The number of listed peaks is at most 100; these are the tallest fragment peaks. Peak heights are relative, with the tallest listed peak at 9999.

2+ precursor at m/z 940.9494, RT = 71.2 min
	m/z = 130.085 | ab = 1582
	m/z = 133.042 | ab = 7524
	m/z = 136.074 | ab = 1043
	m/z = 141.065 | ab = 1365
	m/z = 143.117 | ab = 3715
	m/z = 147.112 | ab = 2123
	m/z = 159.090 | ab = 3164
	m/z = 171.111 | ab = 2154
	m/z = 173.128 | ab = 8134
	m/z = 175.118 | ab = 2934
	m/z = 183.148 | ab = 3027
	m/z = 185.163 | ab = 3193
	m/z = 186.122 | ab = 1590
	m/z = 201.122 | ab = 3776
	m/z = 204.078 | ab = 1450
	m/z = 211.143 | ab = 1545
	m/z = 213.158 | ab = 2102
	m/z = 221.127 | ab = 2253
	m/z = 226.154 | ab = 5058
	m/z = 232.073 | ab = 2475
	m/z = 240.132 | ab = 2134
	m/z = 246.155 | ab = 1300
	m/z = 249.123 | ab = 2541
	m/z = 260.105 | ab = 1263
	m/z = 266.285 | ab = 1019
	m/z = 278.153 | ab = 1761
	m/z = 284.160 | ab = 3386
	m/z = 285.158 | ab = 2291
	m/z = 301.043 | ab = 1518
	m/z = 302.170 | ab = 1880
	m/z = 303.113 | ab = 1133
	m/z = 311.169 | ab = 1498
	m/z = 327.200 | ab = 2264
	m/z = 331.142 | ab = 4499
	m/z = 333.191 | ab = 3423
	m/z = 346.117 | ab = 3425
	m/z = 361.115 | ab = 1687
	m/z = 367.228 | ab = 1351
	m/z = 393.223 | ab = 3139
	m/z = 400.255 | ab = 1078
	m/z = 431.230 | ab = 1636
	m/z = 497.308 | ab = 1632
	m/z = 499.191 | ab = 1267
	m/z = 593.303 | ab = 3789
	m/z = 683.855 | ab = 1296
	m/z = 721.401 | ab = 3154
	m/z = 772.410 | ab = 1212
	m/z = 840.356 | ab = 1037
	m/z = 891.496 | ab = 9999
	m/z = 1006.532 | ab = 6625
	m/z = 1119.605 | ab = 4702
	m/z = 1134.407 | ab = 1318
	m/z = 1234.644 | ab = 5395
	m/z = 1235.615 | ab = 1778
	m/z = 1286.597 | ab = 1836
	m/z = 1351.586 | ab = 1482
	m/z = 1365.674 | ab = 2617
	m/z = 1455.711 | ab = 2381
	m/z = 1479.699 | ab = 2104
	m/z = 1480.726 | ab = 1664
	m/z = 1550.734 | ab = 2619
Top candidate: AVC(cam)ANMDLDGIKAEFAR
Chance of being right: 99%
Monoisotopic mass: 1879.8921 Da
Intensity explained: 45%
Cleavages seen: 13 of 16
Protein: Putative Ferredoxin-NADP(+) reductase (NITMOv2_2087, A0A0K2GCC5)
Protein positions: 194-210
Protein's organism: Nitrospira moscoviensis
Neutral mass: 1879.884 Da
Residues the ladder does not order: A1-V2, G10-I11, A13-E14
Peak identities:
- C(cam) immonium, 133.042
- a2, 143.117
- b2, 171.111
- y1, 175.118
- y2, 246.155
- b3, 331.142
- int C(cam)AN, 346.117
- int NMD, 361.115
- y3, 393.223
- b5-NH3, 499.191
- y5, 593.303
- y6, 721.401
- y8, 891.496
- y9, 1006.532
- y10, 1119.605
- y11, 1234.644
- y12, 1365.674
- y13, 1479.699
- y14, 1550.734

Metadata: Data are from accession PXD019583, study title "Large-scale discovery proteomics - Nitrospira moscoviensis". Sample: Nitrospira moscoviensis. Experimental condition: run type: fraction series; strain: M-1; genome: NZ_CP011801.1; material: cells; medium: NOB mineral salts medium with nitrite; setting: membrane bioreactor, steady state; extract: soluble protein fraction, high pH reversed-phase fractionated; fraction: high pH fraction 6. The protein sample was treated with trypsin for digestion. MS instrument: Q Exactive.